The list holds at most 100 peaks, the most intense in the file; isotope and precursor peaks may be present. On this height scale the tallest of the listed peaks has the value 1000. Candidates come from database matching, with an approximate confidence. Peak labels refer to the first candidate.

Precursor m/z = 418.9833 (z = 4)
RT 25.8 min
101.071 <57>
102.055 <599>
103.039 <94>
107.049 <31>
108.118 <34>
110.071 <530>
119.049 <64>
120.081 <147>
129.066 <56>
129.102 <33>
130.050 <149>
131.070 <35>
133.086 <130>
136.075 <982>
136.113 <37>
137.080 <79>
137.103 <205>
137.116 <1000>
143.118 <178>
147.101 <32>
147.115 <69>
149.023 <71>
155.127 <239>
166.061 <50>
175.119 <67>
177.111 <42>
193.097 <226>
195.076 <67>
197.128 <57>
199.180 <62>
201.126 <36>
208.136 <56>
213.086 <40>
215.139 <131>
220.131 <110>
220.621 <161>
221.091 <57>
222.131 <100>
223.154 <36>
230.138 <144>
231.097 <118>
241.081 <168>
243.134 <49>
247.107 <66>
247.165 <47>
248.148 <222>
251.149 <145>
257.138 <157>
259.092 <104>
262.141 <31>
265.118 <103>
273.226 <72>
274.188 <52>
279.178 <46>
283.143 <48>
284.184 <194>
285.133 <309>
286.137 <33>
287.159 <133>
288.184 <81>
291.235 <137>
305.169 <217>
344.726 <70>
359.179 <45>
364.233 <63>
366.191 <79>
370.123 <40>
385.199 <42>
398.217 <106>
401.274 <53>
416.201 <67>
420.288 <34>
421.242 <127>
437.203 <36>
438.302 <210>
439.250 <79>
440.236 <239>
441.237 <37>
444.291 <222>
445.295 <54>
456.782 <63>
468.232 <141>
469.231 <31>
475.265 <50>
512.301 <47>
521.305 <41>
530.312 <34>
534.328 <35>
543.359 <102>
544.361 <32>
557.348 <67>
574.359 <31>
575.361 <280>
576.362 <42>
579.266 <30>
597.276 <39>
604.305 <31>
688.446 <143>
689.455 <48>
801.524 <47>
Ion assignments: {"155.127": "y1", "291.235": "y2", "438.302": "y3", "575.361": "y4", "288.184": "y4 2+", "688.446": "y5", "344.726": "y5 2+", "801.524": "y6", "530.312": "y8 2+", "243.134": "b4 2+", "137.116": "y1-H2O", "273.226": "y2-H2O", "557.348": "y4-H2O", "456.782": "y7-H2O 2+", "521.305": "y8-H2O 2+", "247.165": "b2-H2O", "248.148": "b2-NH3", "305.169": "b3-NH3", "468.232": "b4-NH3", "597.276": "b5-NH3", "101.071": "a1", "364.233": "int. IIH", "398.217": "int. IHF", "421.242": "int. HFK[Label:13C(6)15N(2)]", "534.328": "int. IHFK[Label:13C(6)15N(2)]", "102.055": "immonium E", "110.071": "immonium H", "120.081": "immonium F", "136.075": "immonium Y", "137.080": "immonium Y M+1", "469.231": "b4-NH3 M+1", "576.362": "y4 M+1", "689.455": "y5 M+1"}
First choice: QK[Label:13C(6)15N(2)]GYEEEIIHFK[Label:13C(6)15N(2)]K[Label:13C(6)15N(2)]
Probability: 0.99
Molecular formula: C58[13C]18H117N13[15N]6O22 | Monoisotopic mass: 1671.9047 Da | Precursor mass error: -0.3 ppm | Share of listed intensity explained: 51% | Backbone bonds with an ion: 8 of 12

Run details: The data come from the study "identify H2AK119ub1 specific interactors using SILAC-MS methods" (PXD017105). Taxonomy: Homo sapiens. Sample conditions: strain: HEK293T; material: nuclear extract pull-down; extract: mononucleosome pull-down, in-gel digest; bait: H2AK119ub1 mononucleosome and unmodified H2A mononucleosome mixed. The protein sample was treated with trypsin for digestion. Data were collected with HCD fragmentation on Q Exactive.